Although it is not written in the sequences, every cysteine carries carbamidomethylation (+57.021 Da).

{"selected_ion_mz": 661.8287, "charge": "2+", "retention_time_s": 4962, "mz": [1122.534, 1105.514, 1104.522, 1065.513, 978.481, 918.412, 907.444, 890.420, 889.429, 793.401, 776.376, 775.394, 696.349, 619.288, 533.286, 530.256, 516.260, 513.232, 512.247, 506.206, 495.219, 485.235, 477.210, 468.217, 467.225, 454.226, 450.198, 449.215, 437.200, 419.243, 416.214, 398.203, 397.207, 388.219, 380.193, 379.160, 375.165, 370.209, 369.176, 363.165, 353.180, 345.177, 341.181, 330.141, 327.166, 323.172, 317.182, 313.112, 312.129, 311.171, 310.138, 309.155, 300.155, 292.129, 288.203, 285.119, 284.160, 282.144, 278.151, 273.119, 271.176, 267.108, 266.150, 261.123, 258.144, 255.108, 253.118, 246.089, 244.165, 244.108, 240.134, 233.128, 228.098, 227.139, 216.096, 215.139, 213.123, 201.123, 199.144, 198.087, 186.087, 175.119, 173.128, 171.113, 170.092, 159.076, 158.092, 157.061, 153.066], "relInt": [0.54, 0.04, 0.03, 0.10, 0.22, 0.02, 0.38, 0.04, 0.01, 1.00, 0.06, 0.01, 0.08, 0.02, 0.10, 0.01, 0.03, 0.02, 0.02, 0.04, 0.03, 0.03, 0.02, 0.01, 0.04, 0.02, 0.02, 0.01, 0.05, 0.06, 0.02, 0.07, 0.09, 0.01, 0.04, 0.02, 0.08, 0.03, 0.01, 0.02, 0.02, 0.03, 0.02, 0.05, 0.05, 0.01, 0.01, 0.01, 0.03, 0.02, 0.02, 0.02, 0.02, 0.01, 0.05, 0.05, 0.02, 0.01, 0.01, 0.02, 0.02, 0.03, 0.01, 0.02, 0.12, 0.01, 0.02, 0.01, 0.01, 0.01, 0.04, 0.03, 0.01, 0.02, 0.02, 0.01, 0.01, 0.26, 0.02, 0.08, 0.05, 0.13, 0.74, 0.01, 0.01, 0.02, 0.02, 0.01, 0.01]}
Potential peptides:
1. SLGSANPYNMIR | 0.99
Error: -1.5 ppm | Share of listed intensity explained: 85% | Bonds covered: 10 of 11 | Neutral mass: 1321.643 Da | Residues whose order the peaks leave open: S1-L2
Fragment annotation:
  793.401 y6
  173.128 a2
  1122.534 y10
  907.444 y7
  201.123 b2
  978.481 y8
  175.119 y1
  258.144 b3
  1065.513 y9
  533.286 y4
  397.207 y6^2
  696.349 y5
  375.165 NPY internal
  198.087 GSA-H2O internal
  398.203 b5-H2O
  419.243 y3
  776.376 y6-NH3
  327.166 b4-H2O
  288.203 y2
  186.087 AN internal
  330.141 GSAN internal
  240.134 b3-H2O
  1105.514 y10-NH3
  890.420 y7-NH3
  506.206 PYNM internal
  1104.522 y10-H2O
  233.128 PY-CO internal
  345.177 b4
  516.260 y4-NH3
  159.076 SA internal
  273.119 SAN internal
  261.123 PY internal
  216.096 GSA internal
  512.247 b6-H2O
  416.214 b5
  513.232 b6-NH3
  158.092 y1-NH3
  271.176 y2-NH3
  454.226 y7^2
  619.288 PYNMI internal
  530.256 b6
  171.113 LG internal
  388.219 a5
  317.182 a4
  255.108 SAN-H2O internal
  246.089 NM internal

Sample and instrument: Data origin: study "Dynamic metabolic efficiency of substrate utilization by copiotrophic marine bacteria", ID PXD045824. The study covers Alteromonas macleodii and Ruegeria pomeroyi DSS-3. The sample: strain: DSS-3; material: cells; medium: acetate. Protein digestion was performed with trypsin. Which instrument? Orbitrap Fusion.